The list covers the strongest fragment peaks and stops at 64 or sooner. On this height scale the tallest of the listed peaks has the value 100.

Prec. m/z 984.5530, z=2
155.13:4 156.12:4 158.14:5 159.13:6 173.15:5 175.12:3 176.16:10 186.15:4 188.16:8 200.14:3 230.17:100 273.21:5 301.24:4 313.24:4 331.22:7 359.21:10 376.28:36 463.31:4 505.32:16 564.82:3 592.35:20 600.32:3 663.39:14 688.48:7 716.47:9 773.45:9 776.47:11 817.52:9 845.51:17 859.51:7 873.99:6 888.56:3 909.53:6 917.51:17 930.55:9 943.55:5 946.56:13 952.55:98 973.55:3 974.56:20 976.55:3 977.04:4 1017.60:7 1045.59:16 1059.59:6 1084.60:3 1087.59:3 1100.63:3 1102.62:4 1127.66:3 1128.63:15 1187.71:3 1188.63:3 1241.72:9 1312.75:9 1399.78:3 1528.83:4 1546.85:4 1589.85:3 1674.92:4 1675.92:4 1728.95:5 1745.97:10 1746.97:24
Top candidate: (tmt)-EK(tmt)EEAM(ox)LASEK(tmt)
ID confidence: almost certain, 99%
Modifications: a TMT 6/10/11-plex tag on the N-terminus, a TMT 6/10/11-plex tag on K2, oxidation on M6 and a TMT 6/10/11-plex tag on K11; Formula: C76[13C]12H149N16[15N]3O28S; Monoisotopic mass: 1967.0854 Da; Precursor error: +3.1 ppm; Backbone bonds with an ion: 10 of 10; Source protein: Smoothelin-like protein 1 (Smtnl1, Q99LM3); Location: 128-138; Species: Mus musculus; Stretches of unproven order: none
Peak labels: tag ion at 230.17, a1 at 331.22, b1 at 359.21, y1 at 376.28, y2 at 505.32, y3 at 592.35, y4 at 663.39, a2 at 688.48, b2 at 716.47, y5 at 776.47, a3 at 817.52, b3 at 845.51, y6-CH4SO at 859.51, y7-CH4SO at 930.55, a4 at 946.56, p-CH4SO++ at 952.55, b4 at 974.56, a5 at 1017.60, b5 at 1045.59, y8-CH4SO at 1059.59, b6-CH4SO at 1128.63, y9-CH4SO at 1188.63, b7-CH4SO at 1241.72, b8-CH4SO at 1312.75, b9-CH4SO at 1399.78, b10-CH4SO at 1528.83

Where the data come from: The analysed material came from Mus musculus. Recorded for this sample: material: skeletal muscle. Cleavage enzyme: trypsin. The measurements were made on Q Exactive HF.